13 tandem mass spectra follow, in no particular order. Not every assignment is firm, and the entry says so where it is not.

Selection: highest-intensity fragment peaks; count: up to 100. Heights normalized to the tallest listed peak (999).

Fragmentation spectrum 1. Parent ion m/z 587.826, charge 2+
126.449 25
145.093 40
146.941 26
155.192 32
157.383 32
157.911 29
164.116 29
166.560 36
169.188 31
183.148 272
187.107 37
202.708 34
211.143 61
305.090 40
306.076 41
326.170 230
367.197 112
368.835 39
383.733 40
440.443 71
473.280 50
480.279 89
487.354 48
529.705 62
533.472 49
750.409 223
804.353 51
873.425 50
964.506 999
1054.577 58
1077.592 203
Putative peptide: PIDVAQAIGYK
Estimated confidence: high, 99%
Could also be: n/a
Share of listed intensity explained: 70% | Bond coverage: 6 of 10
What each peak is:
- y9, 964.506
- a2, 183.148
- b3, 326.170
- y7, 750.409
- y10, 1077.592
- y3, 367.197
- y4, 480.279
- b2, 211.143

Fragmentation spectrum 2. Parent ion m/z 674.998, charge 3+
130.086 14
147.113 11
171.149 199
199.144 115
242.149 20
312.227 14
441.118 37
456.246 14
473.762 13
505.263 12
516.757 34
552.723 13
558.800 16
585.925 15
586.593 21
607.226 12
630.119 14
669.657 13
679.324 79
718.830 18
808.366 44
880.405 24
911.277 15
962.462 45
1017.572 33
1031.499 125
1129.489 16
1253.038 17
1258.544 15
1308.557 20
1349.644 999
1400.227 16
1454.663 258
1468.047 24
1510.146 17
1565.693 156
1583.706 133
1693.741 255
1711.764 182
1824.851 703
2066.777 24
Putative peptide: VVIQEPVEDLAESSQTEK with a sodium ion in place of a proton (+21.982 Da); the site is not settled
Estimated confidence: fairly high, 90%
Could also be: n/a
What each peak is:
- y16, 1824.851
- y13, 1454.663
- y15-H2O, 1693.741
- a2, 171.149
- y15, 1711.764
- y14-H2O, 1565.693
- y14, 1583.706
- b9, 1031.499
- b2, 199.144
- y6, 679.324
- y17^2+, 962.462
- y7, 808.366
- int IQ, 242.149
- y13-H2O^2+, 718.830
- y10, 1129.489
- y11, 1258.544
- y1-NH3, 130.086
- b3, 312.227
- y4, 505.263
- y1, 147.113

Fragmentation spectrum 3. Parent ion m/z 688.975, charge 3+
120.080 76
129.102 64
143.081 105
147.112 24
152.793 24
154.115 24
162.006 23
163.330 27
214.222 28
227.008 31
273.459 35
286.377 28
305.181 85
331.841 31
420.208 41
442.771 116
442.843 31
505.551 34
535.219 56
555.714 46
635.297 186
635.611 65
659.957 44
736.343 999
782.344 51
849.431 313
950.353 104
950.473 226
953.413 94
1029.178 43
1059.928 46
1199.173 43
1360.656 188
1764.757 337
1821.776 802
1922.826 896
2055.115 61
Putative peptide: AATGGGSSEGGNFTITSQDGTK with a sodium ion in place of a proton (+21.982 Da) (unlocalised)
Estimated confidence: fairly high, 90%
Could also be: n/a
What each peak is:
- y7, 736.343
- y20, 1922.826
- y19, 1821.776
- y18, 1764.757
- y8, 849.431
- y9, 950.473
- y6, 635.297
- b2, 143.081
- b12-H2O, 950.353
- y3, 305.181
- immonium F, 120.080
- y1-H2O, 129.102
- y15^2+, 782.344
- y4, 420.208
- y1, 147.112

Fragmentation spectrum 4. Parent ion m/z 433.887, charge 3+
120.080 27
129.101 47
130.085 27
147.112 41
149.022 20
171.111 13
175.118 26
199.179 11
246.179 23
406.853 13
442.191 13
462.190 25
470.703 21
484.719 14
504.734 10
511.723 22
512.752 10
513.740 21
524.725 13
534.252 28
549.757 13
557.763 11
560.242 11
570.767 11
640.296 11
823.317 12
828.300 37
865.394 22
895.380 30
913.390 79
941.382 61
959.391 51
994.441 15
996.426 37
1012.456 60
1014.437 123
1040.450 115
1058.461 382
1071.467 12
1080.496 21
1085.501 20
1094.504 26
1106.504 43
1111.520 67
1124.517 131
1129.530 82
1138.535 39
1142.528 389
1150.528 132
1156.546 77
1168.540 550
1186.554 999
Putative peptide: none found

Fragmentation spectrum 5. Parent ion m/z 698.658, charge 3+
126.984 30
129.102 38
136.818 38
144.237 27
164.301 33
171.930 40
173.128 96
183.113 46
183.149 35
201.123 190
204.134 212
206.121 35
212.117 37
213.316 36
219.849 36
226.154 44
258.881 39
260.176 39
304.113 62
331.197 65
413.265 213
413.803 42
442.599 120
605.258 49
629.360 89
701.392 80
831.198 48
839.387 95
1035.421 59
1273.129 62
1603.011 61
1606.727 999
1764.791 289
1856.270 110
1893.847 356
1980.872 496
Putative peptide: LSESAPLEEEGNDGNGAVVGK and a sodium ion in place of a proton (+21.982 Da), position not fixed by the fragments
Estimated confidence: low, 40%
Could also be: n/a
What each peak is:
- y16, 1606.727
- y20, 1980.872
- y19, 1893.847
- y18, 1764.791
- y2, 204.134
- b2, 201.123
- a2, 173.128
- y17^2+, 839.387
- y8, 701.392
- int SES, 304.113
- b2-H2O, 183.113
- y1-H2O, 129.102

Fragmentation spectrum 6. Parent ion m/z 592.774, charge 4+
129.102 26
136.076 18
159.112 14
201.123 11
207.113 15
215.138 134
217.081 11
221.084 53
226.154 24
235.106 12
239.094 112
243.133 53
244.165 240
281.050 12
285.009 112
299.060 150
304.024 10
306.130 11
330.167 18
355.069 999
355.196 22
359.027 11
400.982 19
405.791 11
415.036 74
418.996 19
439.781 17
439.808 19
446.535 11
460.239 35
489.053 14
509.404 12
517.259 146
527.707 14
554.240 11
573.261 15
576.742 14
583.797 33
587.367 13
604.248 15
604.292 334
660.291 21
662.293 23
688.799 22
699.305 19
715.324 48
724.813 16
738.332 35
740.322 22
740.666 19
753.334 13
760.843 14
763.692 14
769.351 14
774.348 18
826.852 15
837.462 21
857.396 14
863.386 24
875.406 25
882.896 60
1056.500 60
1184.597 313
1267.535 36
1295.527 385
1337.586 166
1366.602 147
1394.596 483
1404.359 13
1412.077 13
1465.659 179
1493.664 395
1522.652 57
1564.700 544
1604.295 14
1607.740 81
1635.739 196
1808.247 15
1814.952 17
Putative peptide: LESVDTSAVEPEVVAAESGSEPK and a calcium ion in place of two protons (+37.947 Da), position not fixed by the fragments
Estimated confidence: fairly high, 90%
Could also be: n/a
What each peak is:
- b15, 1564.700
- b13, 1394.596
- b14, 1493.664
- b12, 1295.527
- y6, 604.292
- y2, 244.165
- b16, 1635.739
- y13, 1337.586
- a13, 1366.602
- y5, 517.259
- a2, 215.138
- a16, 1607.740
- b2, 243.133
- y7-H2O, 715.324
- a12, 1267.535
- y4, 460.239
- y1-H2O, 129.102
- y9, 875.406
- y2-H2O, 226.154
- y3-H2O, 355.196
- y13-H2O^2+, 660.291
- y15-H2O^2+, 774.348
- b3, 330.167
- y14-H2O^2+, 724.813
- y9-H2O, 857.396
- int ES, 217.081

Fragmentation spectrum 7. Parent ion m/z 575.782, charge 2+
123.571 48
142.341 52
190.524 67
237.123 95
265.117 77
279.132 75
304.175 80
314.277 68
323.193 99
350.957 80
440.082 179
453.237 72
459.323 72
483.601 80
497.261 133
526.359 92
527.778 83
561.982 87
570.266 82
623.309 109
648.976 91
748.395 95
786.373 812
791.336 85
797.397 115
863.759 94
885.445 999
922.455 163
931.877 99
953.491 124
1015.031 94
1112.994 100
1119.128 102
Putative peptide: TYVYGDLYR picked at isotope +1
Estimated confidence: low, 40%
Could also be: n/a
What each peak is:
- y7, 885.445
- y6, 786.373
- y5, 623.309
- a2, 237.123
- b2, 265.117

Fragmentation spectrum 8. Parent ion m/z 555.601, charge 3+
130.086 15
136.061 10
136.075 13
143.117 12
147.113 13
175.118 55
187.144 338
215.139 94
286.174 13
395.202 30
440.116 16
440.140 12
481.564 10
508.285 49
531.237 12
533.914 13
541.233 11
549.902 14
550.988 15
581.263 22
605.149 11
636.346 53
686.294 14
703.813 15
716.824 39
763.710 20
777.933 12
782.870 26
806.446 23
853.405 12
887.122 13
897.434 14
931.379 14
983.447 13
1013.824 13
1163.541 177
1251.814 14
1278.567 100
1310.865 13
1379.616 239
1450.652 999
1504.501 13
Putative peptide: TLATDGYDAVQIGYR + a sodium ion in place of a proton (+21.982 Da) (site open)
Estimated confidence: fairly high, 90%
Could also be: n/a
What each peak is:
- y13, 1450.652
- a2, 187.144
- y12, 1379.616
- y10, 1163.541
- y11, 1278.567
- b2, 215.139
- y1, 175.118
- y5, 636.346
- y4, 508.285
- y13-H2O^2+, 716.824
- y3, 395.202
- y7, 806.446
- immonium Y, 136.075
- b3, 286.174

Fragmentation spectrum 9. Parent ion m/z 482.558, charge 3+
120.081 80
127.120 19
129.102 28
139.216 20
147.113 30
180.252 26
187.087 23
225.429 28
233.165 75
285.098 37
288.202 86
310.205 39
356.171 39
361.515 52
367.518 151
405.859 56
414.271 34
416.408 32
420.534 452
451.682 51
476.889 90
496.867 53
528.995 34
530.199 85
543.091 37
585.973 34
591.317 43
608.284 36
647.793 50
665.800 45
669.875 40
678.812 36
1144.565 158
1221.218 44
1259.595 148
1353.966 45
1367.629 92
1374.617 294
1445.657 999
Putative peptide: ADDTTQFLEVIR plus a calcium ion in place of two protons (+37.947 Da), site not determined
Estimated confidence: very low, 25%
Could also be: n/a
What each peak is:
- precursor, 1445.657
- y10^3+, 420.534
- y11, 1374.617
- y9, 1144.565
- y10, 1259.595
- precursor-NH3^3+, 476.889
- y2, 288.202
- immonium F, 120.081
- y11-H2O^2+, 678.812

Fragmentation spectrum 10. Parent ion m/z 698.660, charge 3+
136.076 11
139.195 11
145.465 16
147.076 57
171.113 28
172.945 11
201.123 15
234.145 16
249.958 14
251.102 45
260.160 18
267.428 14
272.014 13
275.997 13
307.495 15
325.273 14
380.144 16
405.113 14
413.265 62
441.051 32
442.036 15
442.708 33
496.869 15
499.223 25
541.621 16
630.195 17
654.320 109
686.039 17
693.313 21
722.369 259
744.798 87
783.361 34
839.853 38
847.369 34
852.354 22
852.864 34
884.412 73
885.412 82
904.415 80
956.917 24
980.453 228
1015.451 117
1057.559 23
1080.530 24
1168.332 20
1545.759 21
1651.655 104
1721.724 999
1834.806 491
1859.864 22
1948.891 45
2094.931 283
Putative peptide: VDRPADETMVEEPTEIIGA + a sodium ion in place of a proton (+21.982 Da) (site open)
Estimated confidence: fairly high, 90%
Could also be: n/a
What each peak is:
- b15, 1721.724
- b16, 1834.806
- y7, 722.369
- y9, 980.453
- b9, 1015.451
- b6, 654.320
- b8 iso1, 885.412
- b8, 884.412
- y2, 147.076
- b7, 783.361
- b8^2+, 442.708
- int IG, 171.113
- b9-H2O^2+, 499.223
- y3, 260.160

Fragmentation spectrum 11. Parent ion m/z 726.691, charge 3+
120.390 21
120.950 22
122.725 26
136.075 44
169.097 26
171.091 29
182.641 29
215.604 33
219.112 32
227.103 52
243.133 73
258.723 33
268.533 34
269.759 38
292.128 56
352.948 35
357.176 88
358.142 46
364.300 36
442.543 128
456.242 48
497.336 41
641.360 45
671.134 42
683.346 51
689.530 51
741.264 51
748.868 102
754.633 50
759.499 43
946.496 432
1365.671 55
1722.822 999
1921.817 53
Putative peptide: IENVPEMPLVVSDSAEAVEK with a sodium ion in place of a proton (+21.982 Da) (unlocalised)
Estimated confidence: low, 40%
Could also be: n/a
What each peak is:
- y16, 1722.822
- y14^2+, 748.868
- b3, 357.176
- b2, 243.133
- y13, 1365.671
- int PE, 227.103
- y13^2+, 683.346
- b4, 456.242
- int PEM, 358.142

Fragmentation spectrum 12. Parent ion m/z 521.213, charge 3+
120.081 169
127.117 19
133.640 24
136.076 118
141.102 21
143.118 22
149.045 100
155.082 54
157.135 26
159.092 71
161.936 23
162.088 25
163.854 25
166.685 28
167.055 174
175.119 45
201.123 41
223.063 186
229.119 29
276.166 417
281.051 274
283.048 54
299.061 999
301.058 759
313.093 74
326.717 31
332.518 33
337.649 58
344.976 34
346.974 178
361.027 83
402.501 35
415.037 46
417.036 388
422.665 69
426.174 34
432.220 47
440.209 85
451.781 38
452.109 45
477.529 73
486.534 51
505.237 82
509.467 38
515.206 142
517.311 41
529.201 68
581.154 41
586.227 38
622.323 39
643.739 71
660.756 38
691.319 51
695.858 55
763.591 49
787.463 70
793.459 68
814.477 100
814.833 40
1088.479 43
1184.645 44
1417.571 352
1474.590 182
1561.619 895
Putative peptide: SGPDTEVFWNDTR with a calcium ion in place of two protons (+37.947 Da) (unlocalised)
Estimated confidence: fairly high, 90%
Could also be: n/a
What each peak is:
- precursor, 1561.619
- y2, 276.166
- y11, 1417.571
- y12, 1474.590
- immonium F, 120.081
- precursor-H2O^3+, 515.206
- y4, 505.237
- immonium W, 159.092
- y5-NH3^2+, 337.649
- y5, 691.319
- y1, 175.119
- y10^2+, 660.756

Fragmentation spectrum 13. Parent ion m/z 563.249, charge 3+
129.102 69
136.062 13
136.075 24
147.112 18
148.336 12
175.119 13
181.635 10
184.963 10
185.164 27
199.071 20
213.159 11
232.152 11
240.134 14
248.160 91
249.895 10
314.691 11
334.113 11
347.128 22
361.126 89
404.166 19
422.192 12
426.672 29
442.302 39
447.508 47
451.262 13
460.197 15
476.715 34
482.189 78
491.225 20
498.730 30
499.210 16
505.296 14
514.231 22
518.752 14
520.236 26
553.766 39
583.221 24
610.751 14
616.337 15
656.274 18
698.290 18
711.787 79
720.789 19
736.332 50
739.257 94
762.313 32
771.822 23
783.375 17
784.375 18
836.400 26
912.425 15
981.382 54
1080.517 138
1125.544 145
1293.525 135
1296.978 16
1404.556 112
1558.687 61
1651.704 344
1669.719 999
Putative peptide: ESAGQVELESDKETK with a calcium ion in place of two protons (+37.947 Da); the site is not settled
Estimated confidence: fairly high, 90%
Could also be: n/a
What each peak is:
- b12-H2O, 1293.525
- b7, 739.257
- y2, 248.160
- b13-H2O^2+, 711.787
- y1-H2O, 129.102
- y14, 1558.687
- b9, 981.382
- y13^2+, 736.332
- b14-H2O^2+, 762.313
- y7, 836.400
- y14^3+, 520.236
- y13^3+, 491.225
- b2-H2O, 199.071
- b13^2+, 720.789
- y1, 147.112
- b12^2+, 656.274
- y4, 505.296

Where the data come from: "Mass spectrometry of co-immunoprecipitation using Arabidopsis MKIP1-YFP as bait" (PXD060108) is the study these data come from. The sample was prepared from Arabidopsis thaliana. Proteins were proteolysed with trypsin. These spectra were measured on Q Exactive. Peaks come from MaxQuant's processed lists, in which most multiply charged fragments are given as 1+.